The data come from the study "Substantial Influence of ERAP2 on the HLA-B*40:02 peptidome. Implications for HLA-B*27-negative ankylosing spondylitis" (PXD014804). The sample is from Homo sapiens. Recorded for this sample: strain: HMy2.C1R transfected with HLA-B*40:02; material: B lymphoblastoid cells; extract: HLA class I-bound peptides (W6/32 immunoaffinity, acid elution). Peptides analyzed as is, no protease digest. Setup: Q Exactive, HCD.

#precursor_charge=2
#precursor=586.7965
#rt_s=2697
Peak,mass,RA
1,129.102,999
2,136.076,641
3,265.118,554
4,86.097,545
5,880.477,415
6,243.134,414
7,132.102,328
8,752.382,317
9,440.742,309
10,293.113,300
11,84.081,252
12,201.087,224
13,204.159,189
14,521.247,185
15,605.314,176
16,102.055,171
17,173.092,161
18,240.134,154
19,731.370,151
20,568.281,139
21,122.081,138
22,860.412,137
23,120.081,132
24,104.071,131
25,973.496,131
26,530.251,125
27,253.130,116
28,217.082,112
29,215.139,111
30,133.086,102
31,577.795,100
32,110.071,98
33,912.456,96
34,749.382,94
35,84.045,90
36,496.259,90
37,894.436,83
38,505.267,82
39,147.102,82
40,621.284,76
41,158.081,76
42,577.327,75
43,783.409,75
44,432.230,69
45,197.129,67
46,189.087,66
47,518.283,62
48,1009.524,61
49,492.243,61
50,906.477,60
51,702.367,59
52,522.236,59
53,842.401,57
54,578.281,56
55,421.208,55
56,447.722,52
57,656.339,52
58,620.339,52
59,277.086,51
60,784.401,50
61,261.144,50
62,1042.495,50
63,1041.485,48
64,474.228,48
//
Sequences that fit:
* YEKFSKEEL: almost certain, 99%
Mods: none; Molecular formula: C54H81N11O18; Calculated mass: 1171.5761 Da; Precursor error: +2.0 ppm; Intensity explained: 60%; Bond coverage: 8 of 8; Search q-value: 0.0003; Organism: Homo sapiens; Precursor neutral mass: 1171.578 Da
What each peak is:
84.045	imm(E-H2O)
84.081	imm(K-NH3)
86.097	imm(L/I)
102.055	imm(E)
120.081	imm(F)
132.102	y1
136.076	imm(Y)
243.134	y2-H2O
261.144	y2
265.118	a2
293.113	b2
421.208	b3
432.230	y7-NH3++
440.742	y7++
447.722	b7-H2O++
492.243	int EKFS
496.259	y8-H2O++
505.267	y8++
518.283	y4
521.247	b8++
568.281	b4
577.795	precursor-H2O++
578.281	precursor-NH3++
605.314	y5
752.382	y6
783.409	b6
880.477	y7
894.436	b7-H2O
912.456	b7
1009.524	y8
1041.485	b8
1042.495	b8 M+1
Further peaks fit a co-eluting peptide: AELEGRQEEL/2 at m/z 587.29, with b2 201.087, b6 656.339, y6 731.370, y7 860.412, y8 973.496